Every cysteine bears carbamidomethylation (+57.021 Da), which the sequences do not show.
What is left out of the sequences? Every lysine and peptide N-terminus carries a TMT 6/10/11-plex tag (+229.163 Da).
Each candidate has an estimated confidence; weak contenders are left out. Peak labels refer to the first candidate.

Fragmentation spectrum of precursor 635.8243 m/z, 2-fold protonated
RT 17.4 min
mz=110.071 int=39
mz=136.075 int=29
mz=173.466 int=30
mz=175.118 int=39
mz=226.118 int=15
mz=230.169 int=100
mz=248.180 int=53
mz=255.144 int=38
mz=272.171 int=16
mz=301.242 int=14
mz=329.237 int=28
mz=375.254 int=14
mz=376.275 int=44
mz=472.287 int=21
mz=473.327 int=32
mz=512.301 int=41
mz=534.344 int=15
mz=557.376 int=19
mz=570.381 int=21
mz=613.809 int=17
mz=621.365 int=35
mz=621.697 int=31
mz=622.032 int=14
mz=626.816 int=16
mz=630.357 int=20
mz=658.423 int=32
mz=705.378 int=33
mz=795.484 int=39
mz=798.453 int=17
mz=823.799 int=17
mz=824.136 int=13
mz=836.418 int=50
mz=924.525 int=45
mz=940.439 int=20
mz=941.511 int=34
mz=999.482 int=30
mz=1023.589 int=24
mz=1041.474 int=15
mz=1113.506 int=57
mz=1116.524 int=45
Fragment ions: 230.169 (intact tag), 836.418 (b5), 175.118 (y1), 255.144 (y2-NH3), 705.378 (b4), 999.482 (b6), 136.075 (Y immonium), 940.439 (y7), 272.171 (y2), 626.816 (prec-H2O^2)
Possible peptides:
* TCITMYPR 0.99
Modified residues: only the fixed ones
Molecular formula: C52[13C]4H92N13[15N]O15S2
Calculated monoisotopic mass: 1269.6413 Da
Explained intensity: 31%
Protein match: General negative regulator of transcription subunit 1 (CTHT_0042750, G0SAL9)
Protein positions: 681-688
Measured neutral mass: 1269.634 Da
Residues the ladder does not order: C2-T4

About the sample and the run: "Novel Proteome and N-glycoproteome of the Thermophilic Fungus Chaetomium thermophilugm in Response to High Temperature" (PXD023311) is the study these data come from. This sample is of Thermochaetoides thermophila origin. Sample conditions: strain: CGMCC 3.17990; material: mycelium; medium: CCM medium; time: 3 days growth; temperature: 30, 50 and 55 °C mixed in one TMT set; fraction: 7. The protease here was trypsin. Setup: Q Exactive Plus, HCD.